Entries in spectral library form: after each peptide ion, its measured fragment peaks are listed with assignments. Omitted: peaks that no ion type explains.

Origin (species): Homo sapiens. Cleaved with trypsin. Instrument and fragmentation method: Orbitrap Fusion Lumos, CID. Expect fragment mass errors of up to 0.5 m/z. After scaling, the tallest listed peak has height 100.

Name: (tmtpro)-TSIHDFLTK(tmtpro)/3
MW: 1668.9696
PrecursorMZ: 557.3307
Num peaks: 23
372.21 12 b(4)++
429.85 59 b(5)++
451.32 23 y(1)
452.28 5 y(1) M+1
493.27 2 b(2)
503.37 100 b(6)++
523.87 2 y(6)-H2O++
532.91 6 y(6)++
551.41 39 p-H2O+++
552.32 48 y(2)
553.27 7 y(2) M+1
588.31 6 b(3)-H2O
601.48 17 b(8)-H2O++
606.32 11 b(3)
607.17 2 b(3) M+1
610.45 12 b(8)++
665.45 19 y(3)
666.36 4 y(3) M+1
743.41 3 b(4)
812.49 10 y(4)
813.39 3 y(4) M+1
927.45 8 y(5)
928.52 3 y(5) M+1
Estimated confidence: 99%

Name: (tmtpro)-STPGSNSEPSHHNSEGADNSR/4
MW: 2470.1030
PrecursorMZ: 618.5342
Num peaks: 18
376.21 10 y(3)
475.31 15 b(2)-H2O or y(9)++
493.30 63 b(2)
494.29 10 b(2) M+1
612.41 16 y(11)++
647.33 22 b(4)
648.49 9 b(4) M+1
660.59 43 y(19)+++
704.28 100 y(13)++
734.38 16 b(5)
748.24 10 y(7)
762.13 11 b(12)++
768.99 16 y(14)++
812.58 51 y(15)++
835.33 7 y(8)
848.46 12 b(6)
869.57 22 y(16)++
941.55 8 y(18)++
Estimated confidence: 99%

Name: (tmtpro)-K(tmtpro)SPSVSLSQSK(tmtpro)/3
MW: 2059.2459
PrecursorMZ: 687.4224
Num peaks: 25
451.27 22 y(1)
504.79 7 b(4)++
538.34 24 y(2)
545.45 5 b(5)-H2O++
554.38 28 b(5)++
588.83 8 b(6)-H2O++
598.00 27 b(6)++
645.37 13 b(7)-H2O++
649.25 7 y(3)-NH3
653.45 21 y(10)-H2O++
654.50 42 b(7)++
666.31 45 y(3)
681.50 20 p-H2O+++
697.82 15 b(8)++
753.31 40 y(4)
754.39 6 y(4) M+1
762.04 23 b(9)++
805.53 12 b(10)++
866.52 9 y(5)
867.61 6 y(5) M+1
953.63 100 y(6)
954.56 9 y(6) M+1
1218.63 13 y(9)-H2O
1219.65 22 y(9)-NH3
1220.58 10 y(9)-NH3 M+1
Estimated confidence: 99%